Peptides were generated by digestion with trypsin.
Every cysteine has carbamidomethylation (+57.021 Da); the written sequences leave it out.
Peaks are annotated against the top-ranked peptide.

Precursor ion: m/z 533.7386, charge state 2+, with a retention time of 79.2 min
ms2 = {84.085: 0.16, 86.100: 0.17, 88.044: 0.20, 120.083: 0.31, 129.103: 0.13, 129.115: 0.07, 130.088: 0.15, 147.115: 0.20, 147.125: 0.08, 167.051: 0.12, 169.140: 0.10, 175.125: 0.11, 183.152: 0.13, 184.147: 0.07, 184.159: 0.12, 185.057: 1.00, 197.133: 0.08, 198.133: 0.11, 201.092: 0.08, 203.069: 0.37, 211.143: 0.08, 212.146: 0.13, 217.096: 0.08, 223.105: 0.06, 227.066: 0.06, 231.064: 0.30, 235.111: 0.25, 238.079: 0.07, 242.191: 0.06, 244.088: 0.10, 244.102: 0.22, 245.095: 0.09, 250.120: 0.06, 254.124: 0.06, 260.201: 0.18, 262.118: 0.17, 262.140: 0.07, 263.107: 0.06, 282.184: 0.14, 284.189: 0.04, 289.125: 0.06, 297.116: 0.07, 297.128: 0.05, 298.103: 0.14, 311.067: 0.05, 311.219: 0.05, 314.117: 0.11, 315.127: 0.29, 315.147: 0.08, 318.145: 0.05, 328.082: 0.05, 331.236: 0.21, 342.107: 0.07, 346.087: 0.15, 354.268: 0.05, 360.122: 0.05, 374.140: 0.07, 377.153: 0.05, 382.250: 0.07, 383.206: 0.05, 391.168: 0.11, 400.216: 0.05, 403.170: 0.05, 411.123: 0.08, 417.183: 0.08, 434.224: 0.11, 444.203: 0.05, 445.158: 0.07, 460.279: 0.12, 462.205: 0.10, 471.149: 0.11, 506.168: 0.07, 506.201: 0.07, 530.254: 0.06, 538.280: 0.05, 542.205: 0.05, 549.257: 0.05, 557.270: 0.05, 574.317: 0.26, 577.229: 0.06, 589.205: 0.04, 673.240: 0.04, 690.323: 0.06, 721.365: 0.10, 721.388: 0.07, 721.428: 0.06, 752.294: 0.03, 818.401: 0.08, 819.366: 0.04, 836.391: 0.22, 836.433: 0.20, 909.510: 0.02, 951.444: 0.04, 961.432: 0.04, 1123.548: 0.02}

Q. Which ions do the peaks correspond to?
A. y(1) +K = 147.115, y(2) +L = 260.201, y(3) +A = 331.236, y(4) +E = 460.279, y(5) +N = 574.317, y(6) +F = 721.388, y(8) +DD = 951.444, b(2) +DD = 231.064, b(3) +D = 346.087, y(1)-H2O = 129.103, y(1)-NH3 = 130.088, y(7)-H2O = 818.401, b(3)-H2O = 328.082, a(2) = 203.069, imm F = 120.083

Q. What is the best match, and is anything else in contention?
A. DDDFNEALK (99%)

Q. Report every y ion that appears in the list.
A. y1, y2, y3, y4, y5, y6 and y8.

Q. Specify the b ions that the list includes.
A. b2 and b3.

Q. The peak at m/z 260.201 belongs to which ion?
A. m/z 260.201 is assigned as y(2), that is, the last 2 residues (LK), charge 1+.